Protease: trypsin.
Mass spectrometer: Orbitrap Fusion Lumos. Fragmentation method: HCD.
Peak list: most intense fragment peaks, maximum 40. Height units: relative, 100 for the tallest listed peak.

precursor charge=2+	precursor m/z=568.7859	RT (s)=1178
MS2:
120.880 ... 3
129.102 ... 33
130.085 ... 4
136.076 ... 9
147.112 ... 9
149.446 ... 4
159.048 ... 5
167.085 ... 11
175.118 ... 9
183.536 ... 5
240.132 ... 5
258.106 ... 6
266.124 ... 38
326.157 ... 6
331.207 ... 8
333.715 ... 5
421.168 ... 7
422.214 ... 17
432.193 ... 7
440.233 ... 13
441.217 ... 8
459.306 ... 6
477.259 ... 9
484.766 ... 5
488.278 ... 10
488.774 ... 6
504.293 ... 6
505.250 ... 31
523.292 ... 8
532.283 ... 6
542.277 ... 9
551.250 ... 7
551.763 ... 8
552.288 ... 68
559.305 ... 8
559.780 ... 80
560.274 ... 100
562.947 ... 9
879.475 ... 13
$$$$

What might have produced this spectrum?
QEYQEKGVR, 0.98

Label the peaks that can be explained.
136.076: imm(Y); 175.118: y1; 258.106: b2; 331.207: y3; 421.168: b3; 432.193: b7²⁺; 440.233: y7²⁺; 459.306: y4; 559.780: parent-H2O²⁺; 560.274: parent-NH3²⁺; 879.475: y7

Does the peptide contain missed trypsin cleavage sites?
The chain stayed uncut after K6, which makes 1.